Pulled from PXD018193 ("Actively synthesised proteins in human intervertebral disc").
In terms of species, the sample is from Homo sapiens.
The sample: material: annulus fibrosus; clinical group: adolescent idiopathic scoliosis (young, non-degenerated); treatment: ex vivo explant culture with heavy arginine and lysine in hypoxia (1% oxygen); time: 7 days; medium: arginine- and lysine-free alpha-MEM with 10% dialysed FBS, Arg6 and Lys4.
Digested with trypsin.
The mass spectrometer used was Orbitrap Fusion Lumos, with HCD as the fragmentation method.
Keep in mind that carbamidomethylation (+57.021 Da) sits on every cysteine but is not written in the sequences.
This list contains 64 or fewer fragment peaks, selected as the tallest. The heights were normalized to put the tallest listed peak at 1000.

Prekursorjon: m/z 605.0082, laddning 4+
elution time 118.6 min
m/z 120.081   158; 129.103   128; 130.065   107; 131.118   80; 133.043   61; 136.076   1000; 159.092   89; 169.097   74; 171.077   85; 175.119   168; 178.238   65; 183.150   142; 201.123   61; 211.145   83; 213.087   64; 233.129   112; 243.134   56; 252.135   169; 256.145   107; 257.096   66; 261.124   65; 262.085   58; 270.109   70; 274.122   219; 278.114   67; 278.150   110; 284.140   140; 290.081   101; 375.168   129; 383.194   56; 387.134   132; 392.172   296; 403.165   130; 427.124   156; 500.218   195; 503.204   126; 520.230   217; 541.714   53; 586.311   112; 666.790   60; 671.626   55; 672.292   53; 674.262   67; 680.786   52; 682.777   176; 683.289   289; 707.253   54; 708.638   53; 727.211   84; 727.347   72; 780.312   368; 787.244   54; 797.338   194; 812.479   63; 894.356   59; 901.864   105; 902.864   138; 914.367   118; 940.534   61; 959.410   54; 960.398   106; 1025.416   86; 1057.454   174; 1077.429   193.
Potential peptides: not identified
Observed mass: 2416.004 Da